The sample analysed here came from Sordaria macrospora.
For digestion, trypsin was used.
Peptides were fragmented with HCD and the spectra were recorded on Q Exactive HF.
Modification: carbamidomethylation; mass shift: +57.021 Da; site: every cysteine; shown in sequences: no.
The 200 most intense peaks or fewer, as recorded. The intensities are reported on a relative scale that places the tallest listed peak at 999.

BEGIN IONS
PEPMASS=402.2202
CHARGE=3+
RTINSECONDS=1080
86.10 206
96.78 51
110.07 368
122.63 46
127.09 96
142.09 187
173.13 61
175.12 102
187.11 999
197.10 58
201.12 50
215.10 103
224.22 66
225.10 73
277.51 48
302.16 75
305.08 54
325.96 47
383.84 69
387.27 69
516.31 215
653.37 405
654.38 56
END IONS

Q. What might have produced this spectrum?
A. DVLSHHEVLR 99%

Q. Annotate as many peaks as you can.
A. {"175.12": "y1", "387.27": "y3", "516.31": "y4", "653.37": "y5", "215.10": "b2", "187.11": "a2", "173.13": "int(LS-CO)", "197.10": "int(SH-CO)", "201.12": "int(LS)", "225.10": "int(SH)", "86.10": "imm. L/I", "110.07": "imm. H", "654.38": "y5 13C"}

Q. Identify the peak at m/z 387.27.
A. The ion y3 accounts for m/z 387.27: the last 3 residues (VLR), charge 1+.

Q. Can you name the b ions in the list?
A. b2.

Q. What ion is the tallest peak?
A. The signal at m/z 187.11 is annotated a2: the first 2 residues (DV), charge 1+, minus CO.